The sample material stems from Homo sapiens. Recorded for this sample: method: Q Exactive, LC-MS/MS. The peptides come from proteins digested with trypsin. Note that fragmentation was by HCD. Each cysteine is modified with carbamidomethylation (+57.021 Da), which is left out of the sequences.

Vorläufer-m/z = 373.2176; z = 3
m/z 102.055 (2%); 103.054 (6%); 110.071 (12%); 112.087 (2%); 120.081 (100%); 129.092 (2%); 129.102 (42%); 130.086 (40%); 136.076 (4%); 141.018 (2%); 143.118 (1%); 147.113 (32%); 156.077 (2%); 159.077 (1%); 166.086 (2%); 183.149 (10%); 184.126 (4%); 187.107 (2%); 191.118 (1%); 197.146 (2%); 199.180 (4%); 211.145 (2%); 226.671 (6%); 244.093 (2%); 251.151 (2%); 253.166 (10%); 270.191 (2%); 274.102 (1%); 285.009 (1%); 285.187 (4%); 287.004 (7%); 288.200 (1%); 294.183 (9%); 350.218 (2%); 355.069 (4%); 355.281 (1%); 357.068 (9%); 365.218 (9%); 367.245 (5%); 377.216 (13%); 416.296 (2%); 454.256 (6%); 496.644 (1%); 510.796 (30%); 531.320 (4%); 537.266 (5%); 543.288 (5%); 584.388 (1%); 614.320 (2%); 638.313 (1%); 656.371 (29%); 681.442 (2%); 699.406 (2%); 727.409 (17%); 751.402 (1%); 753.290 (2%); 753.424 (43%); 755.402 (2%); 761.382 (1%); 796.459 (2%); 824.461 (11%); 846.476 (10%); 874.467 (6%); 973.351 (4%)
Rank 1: PLRITGDAFK
Reliability: firm
Other contenders: none in contention
Modified residues: none
Formula: C51H84N14O14
Calculated monoisotopic mass: 1116.6291 Da
Precursor mass error: +1.6 ppm
Protein's organism: Homo sapiens
Explained peaks:
m/z 102.055 (2%) [?]; 103.054 (6%) [?]; 110.071 (12%) [?]; 112.087 (2%) [Imm-R-NH3]; 120.081 (100%) [Imm-F]; 129.092 (2%) [?]; 129.102 (42%) [y_1-H2O]; 130.086 (40%) [y_1-NH3]; 136.076 (4%) [?]; 141.018 (2%) [?]; 143.118 (1%) [?]; 147.113 (32%) [y_1]; 156.077 (2%) [?]; 159.077 (1%) [internal TG]; 166.086 (2%) [?]; 183.149 (10%) [a_2]; 184.126 (4%) [b_3++]; 187.107 (2%) [?]; 191.118 (1%) [?]; 197.146 (2%) [?]; 199.180 (4%) [?]; 211.145 (2%) [b_2]; 226.671 (6%) [?]; 244.093 (2%) [internal GDA]; 251.151 (2%) [?]; 253.166 (10%) [?]; 270.191 (2%) [internal LR]; 274.102 (1%) [internal TGD]; 285.009 (1%) [?]; 285.187 (4%) [?]; 287.004 (7%) [?]; 288.200 (1%) [?]; 294.183 (9%) [y_2]; 350.218 (2%) [b_3-NH3]; 355.069 (4%) [?]; 355.281 (1%) [?]; 357.068 (9%) [?]; 365.218 (9%) [y_3]; 367.245 (5%) [b_3]; 377.216 (13%) [b_7++]; 416.296 (2%) [?]; 454.256 (6%) [y_8++]; 496.644 (1%) [?]; 510.796 (30%) [y_9++]; 531.320 (4%) [?]; 537.266 (5%) [y_5]; 543.288 (5%) [?]; 584.388 (1%) [?]; 614.320 (2%) [?]; 638.313 (1%) [y_6]; 656.371 (29%) [?]; 681.442 (2%) [?]; 699.406 (2%) [?]; 727.409 (17%) [?]; 751.402 (1%) [y_7]; 753.290 (2%) [?]; 753.424 (43%) [b_7]; 755.402 (2%) [?]; 761.382 (1%) [?]; 796.459 (2%) [?]; 824.461 (11%) [b_8]; 846.476 (10%) [?]; 874.467 (6%) [?]; 973.351 (4%) [?]